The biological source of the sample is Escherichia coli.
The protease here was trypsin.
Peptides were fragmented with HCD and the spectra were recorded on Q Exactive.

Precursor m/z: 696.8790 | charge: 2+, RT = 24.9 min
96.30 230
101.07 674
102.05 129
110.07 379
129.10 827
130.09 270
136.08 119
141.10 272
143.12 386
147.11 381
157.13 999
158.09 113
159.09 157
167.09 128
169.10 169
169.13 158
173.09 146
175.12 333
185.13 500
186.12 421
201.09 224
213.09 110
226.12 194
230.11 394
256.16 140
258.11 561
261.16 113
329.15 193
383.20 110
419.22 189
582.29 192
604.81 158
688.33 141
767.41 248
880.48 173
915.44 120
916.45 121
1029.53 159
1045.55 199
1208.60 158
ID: AIAEQLK(+57.02)YTGNK
Confidence: fairly high
Modifications: carbamidomethylation on K7
Molecular formula: C61H101N17O20
Error: +1.8 ppm
Matched intensity: 50%
Bond coverage: 8 of 11
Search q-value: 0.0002
Protein's organism: Escherichia coli
Stretches of unproven order: A1-I2, E4-Q5, T9-G10
Fragment matches: 147.11 [y1]; 261.16 [y2]; 419.22 [y4]; 582.29 [y5]; 767.41 [y6]; 880.48 [y7]; 604.81 [y10(2+)]; 185.13 [b2]; 256.16 [b3]; 129.10 [y1-18]; 130.09 [y1-17]; 157.13 [a2]; 329.15 [AEQ internal]; 101.07 [Q immonium]; 102.05 [E immonium]; 136.08 [Y immonium]